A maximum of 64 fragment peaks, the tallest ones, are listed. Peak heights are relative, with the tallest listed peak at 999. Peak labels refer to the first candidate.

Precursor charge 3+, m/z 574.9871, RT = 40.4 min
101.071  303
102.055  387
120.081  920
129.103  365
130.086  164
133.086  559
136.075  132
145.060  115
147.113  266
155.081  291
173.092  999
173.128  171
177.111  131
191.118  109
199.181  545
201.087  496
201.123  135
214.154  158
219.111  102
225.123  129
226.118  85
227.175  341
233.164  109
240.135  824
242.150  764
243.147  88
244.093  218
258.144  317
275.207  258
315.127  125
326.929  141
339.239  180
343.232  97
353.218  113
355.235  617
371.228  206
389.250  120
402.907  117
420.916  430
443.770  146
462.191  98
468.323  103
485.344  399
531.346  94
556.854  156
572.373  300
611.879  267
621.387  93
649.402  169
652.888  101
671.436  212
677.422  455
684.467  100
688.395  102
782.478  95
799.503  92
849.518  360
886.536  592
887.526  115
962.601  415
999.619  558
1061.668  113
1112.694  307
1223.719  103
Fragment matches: [(147.113, "y(1)"), (275.207, "y(2)"), (389.250, "y(3)"), (649.402, "y(5)"), (849.518, "y(7)"), (962.601, "y(8)"), (1061.668, "y(9)"), (652.888, "y(11)++"), (688.395, "y(12)++"), (201.087, "b(2)"), (129.103, "y(1)-H2O"), (130.086, "y(1)-NH3"), (173.092, "a(2)"), (315.127, "int ADQ"), (101.071, "Q immonium"), (102.055, "E immonium"), (120.081, "F immonium")]
Hits:
1. AEFADQVLSLFINKK (confidence 0.99)
Elemental formula: C80H127N19O23 | Calculated monoisotopic mass: 1721.9352 Da | Precursor error: +2.5 ppm | Share of listed intensity explained: 33% | Bonds covered: 10 of 14 | Precursor neutral mass: 1721.939 Da

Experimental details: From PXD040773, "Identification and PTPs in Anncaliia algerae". Sample source (organism): Anncaliia algerae. Sample conditions: material: purified polar tubes from germinated spores; extract: sequential extract: 2.5% SDS, then 2.5% SDS with 100 mM DTT. The proteins had been digested by trypsin. Recorded with HCD fragmentation (instrument: Q Exactive HF).